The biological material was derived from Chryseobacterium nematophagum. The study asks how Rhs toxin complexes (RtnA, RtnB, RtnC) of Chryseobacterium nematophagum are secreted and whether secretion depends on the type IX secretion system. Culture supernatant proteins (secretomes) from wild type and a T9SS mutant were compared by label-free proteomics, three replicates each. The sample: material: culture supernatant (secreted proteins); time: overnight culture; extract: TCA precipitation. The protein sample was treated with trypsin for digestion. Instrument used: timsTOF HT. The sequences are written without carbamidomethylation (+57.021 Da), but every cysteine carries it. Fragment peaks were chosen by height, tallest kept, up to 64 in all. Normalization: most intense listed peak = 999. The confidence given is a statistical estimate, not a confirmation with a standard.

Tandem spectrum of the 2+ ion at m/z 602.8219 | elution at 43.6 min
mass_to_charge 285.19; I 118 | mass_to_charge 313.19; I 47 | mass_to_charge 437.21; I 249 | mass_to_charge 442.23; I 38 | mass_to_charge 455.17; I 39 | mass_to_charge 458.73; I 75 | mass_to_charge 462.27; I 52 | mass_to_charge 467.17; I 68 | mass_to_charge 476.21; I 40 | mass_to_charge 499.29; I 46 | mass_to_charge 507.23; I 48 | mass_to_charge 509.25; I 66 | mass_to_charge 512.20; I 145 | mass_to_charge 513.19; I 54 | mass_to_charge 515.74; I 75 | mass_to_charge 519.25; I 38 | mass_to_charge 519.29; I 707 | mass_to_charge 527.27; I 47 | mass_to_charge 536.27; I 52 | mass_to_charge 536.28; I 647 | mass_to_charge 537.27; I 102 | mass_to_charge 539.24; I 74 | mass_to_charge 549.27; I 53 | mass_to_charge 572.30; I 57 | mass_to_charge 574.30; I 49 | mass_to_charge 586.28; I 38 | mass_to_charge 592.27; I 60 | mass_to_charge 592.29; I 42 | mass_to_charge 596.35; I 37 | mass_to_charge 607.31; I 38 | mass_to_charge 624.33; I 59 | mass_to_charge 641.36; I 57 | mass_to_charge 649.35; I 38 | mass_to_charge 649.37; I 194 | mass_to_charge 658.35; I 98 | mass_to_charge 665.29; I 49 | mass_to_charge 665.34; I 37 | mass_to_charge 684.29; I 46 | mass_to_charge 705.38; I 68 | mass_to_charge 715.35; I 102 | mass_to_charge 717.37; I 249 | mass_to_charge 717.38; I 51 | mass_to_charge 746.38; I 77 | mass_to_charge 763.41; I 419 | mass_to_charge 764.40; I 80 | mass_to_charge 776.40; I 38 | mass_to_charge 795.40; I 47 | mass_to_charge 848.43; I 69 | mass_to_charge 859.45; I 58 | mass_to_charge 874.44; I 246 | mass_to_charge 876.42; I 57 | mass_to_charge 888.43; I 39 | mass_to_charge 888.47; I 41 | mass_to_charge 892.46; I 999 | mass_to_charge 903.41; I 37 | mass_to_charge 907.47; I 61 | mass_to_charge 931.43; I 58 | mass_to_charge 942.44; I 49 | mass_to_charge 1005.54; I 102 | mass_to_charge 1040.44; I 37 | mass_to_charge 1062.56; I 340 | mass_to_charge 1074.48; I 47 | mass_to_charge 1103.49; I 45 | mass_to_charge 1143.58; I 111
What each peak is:
ion	m/z
a4	285.19
b4	313.19
y3	437.21
b5	442.23
y4	536.28
b6-NH3	539.24
y5	649.37
y6-NH3	746.38
y6	763.41
y7-H2O	874.44
y7	892.46
y8	1005.54
y9	1062.56
ID: AAGIENIVFDR, 0.99
Molecular formula: C53H85N15O17; Theoretical neutral mass: 1203.6248 Da; Error: +3.7 ppm; Share of listed intensity explained: 49%; Bonds covered: 7 of 10; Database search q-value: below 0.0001; Protein's organism: Chryseobacterium nematophagum; Measured neutral mass: 1203.629 Da; Order taken from the database: F9-R11